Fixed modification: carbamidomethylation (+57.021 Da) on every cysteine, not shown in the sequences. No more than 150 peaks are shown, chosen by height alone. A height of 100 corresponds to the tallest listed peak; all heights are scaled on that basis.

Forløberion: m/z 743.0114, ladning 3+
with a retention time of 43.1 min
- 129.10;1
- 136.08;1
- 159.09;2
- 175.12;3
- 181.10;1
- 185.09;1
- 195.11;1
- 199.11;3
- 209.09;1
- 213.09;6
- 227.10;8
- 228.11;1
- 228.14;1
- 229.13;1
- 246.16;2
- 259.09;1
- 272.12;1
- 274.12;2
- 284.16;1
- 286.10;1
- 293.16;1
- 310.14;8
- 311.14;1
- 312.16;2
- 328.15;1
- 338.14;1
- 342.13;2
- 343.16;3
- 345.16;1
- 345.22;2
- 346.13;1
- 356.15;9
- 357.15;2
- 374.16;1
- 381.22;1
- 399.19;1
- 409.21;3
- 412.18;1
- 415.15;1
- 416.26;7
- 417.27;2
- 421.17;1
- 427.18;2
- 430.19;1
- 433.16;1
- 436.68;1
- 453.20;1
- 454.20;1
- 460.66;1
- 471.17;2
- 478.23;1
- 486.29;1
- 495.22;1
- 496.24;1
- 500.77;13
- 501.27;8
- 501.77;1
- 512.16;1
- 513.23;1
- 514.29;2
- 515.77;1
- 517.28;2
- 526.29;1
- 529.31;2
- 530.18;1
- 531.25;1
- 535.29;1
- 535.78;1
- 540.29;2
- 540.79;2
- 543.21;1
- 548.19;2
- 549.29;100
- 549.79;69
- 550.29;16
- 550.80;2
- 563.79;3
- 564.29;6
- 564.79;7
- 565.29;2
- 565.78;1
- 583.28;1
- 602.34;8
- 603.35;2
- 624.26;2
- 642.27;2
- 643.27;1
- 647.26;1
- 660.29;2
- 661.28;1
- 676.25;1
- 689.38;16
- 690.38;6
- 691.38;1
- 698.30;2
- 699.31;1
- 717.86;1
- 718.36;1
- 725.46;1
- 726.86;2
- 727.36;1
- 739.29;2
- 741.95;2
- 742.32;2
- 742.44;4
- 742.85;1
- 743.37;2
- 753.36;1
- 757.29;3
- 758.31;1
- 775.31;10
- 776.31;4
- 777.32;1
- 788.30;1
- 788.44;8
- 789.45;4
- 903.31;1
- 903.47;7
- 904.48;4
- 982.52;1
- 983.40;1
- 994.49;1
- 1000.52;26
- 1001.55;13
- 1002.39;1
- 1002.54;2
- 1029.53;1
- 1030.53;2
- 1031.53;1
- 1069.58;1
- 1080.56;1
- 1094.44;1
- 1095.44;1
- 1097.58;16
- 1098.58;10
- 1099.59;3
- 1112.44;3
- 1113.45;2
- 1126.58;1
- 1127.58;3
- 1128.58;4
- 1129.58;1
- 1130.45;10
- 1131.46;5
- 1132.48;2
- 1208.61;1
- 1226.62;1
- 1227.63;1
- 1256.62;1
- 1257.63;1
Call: AGVDSTEDPEEPPDVSWAVAR
Certainty: confident
Modified residues: none
Chemical formula: C95H143N25O37
Mass error: +2.1 ppm
Backbone bonds with an ion: 17 of 20
Precursor neutral mass: 2226.012 Da
Peak identities:
159.09 immonium W
175.12 y1
185.09 int(DP-CO)
195.11 int(PP)
199.11 int(PE-CO)
209.09 int(PE-H2O)
213.09 int(DP)
227.10 int(PE)
228.11 int(PE) isotope
228.14 b3
229.13 y2-NH3
246.16 y2
259.09 int(EE)
272.12 int(GVD)
274.12 int(SW)
293.16 y5-NH3^2
310.14 int(PPD)
311.14 int(PPD) isotope
312.16 int(PDV)
338.14 int(PEE-H2O)
342.13 int(EDP)
343.16 b4
345.16 int(SWA)
345.22 y3
346.13 int(TED)
356.15 int(PEE)
357.15 int(PEE) isotope
399.19 int(PDVS)
409.21 int(PPDV)
412.18 b5-H2O
416.26 y4
417.27 y4 isotope
430.19 b5
433.16 int(DSTE)
471.17 int(EDPE)
496.24 int(PPDVS)
500.77 y9^2
501.27 y9^2 isotope
501.77 y9^2 2nd isotope
513.23 b6-H2O
531.25 b6
540.29 y10-H2O^2
540.79 y10-H2O^2 isotope
549.29 y10^2
549.79 y10^2 isotope
550.29 y10^2 2nd isotope
550.80 y10^2 3rd isotope
602.34 y5
603.35 y5 isotope
642.27 b7-H2O
643.27 b7-H2O isotope
660.29 b7
661.28 b7 isotope
689.38 y6
690.38 y6 isotope
691.38 y6 2nd isotope
717.86 y13-H2O^2
718.36 y13-H2O^2 isotope
726.86 y13^2
727.36 y13^2 isotope
775.31 b8
776.31 b8 isotope
777.32 b8 2nd isotope
788.44 y7
789.45 y7 isotope
903.47 y8
904.48 y8 isotope
982.52 y9-H2O
983.40 b10-H2O
1000.52 y9
1080.56 y10-NH3
1097.58 y10
1098.58 y10 isotope
1099.59 y10 2nd isotope
1112.44 b11-H2O
1113.45 b11-H2O isotope
1130.45 b11
1131.46 b11 isotope
1208.61 y11-H2O
1226.62 y11
1227.63 y11 isotope

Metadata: The sample was prepared from Homo sapiens. The peptide ions were fragmented by HCD.